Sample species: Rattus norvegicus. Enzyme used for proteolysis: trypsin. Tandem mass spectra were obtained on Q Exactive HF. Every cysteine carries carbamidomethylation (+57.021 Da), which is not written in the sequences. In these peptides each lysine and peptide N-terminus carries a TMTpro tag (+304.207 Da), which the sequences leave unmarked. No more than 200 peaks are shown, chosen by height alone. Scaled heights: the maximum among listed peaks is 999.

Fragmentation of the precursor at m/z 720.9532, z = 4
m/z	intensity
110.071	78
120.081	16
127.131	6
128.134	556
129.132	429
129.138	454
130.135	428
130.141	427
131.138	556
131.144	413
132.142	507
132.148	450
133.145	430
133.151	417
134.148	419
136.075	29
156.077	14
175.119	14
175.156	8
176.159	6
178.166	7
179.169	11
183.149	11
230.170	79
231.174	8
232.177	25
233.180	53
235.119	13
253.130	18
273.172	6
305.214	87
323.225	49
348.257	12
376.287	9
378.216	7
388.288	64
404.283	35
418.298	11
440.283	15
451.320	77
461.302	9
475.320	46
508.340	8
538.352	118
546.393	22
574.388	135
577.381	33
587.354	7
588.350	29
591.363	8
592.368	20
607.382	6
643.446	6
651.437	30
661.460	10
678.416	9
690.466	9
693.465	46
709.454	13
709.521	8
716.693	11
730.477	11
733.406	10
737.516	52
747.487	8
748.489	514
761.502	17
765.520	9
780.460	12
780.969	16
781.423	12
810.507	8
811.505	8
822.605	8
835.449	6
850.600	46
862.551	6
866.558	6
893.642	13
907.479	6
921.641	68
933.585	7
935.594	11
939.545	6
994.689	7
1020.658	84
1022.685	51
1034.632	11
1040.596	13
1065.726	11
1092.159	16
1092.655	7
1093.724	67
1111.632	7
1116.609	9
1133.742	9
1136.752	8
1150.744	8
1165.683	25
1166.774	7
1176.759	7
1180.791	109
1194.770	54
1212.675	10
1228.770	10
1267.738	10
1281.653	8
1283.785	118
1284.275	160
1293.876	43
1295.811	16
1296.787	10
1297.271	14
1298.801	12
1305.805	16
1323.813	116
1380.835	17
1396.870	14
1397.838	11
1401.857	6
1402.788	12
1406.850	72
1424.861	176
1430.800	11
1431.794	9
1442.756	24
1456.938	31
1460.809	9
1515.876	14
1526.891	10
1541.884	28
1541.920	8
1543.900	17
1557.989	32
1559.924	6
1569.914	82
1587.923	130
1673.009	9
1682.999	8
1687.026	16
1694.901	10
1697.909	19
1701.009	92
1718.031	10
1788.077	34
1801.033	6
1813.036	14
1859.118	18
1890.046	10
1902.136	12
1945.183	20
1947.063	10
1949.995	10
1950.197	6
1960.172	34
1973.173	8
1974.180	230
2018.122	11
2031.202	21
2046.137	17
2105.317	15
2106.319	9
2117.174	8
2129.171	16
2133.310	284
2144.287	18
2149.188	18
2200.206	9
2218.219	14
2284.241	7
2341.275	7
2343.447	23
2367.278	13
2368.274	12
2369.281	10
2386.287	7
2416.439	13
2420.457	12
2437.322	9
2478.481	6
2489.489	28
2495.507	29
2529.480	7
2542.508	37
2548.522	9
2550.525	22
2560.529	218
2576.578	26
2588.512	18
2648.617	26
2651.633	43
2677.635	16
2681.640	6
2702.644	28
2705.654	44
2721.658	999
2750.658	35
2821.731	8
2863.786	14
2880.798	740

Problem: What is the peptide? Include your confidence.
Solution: KLATATETYIKPISK (prob. 99%)

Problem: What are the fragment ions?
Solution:
2880.798 → precursor
128.134 → tag reporter
131.138 → tag reporter
748.489 → y4
132.142 → tag reporter
129.138 → tag reporter
132.148 → tag reporter
133.145 → tag reporter
129.132 → tag reporter
130.135 → tag reporter
130.141 → tag reporter
134.148 → tag reporter
133.151 → tag reporter
131.144 → tag reporter
2133.310 → b11
1424.861 → b8
1587.923 → b9
538.352 → y2
1323.813 → b7
1180.791 → y5
1701.009 → b10
305.214 → intact tag
1569.914 → b9-H2O
451.320 → y1
1406.850 → b8-H2O
921.641 → b3
1093.724 → b5
1194.770 → b6
737.516 → b1
1022.685 → b4
850.600 → b2
1293.876 → y6
1960.172 → y12
1788.077 → y10
1557.989 → y8
1456.938 → y7
651.437 → y3
136.075 → immonium Y
2343.447 → b13
2031.202 → y13
2144.287 → y14
1859.118 → y11
1295.811 → a7
1687.026 → y9
1305.805 → b7-H2O
2105.317 → a11
1396.870 → a8
709.454 → internal-YIK
893.642 → a3
716.693 → precursor-NH3++++
730.477 → y4-H2O
1065.726 → a5
2106.319 → a11 isotope
1673.009 → a10
709.521 → a1
811.505 → internal-TYIK isotope
822.605 → a2
810.507 → internal-TYIK
1682.999 → b10-H2O
994.689 → a4
1176.759 → b6-H2O
1166.774 → a6
643.446 → internal-IKP
127.131 → tag reporter
1559.924 → a9

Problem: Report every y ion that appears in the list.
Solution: y1, y2, y3, y4, y5, y6, y7, y8, y9, y10, y11, y12, y13 and y14.

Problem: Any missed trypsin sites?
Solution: Missed sites: 1, after K1.

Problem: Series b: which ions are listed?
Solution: b1, b2, b3, b4, b5, b6, b7, b8, b9, b10, b11 and b13.

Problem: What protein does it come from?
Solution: Unconventional myosin-Va (Myo5a, Q9QYF3), residues 379 to 393.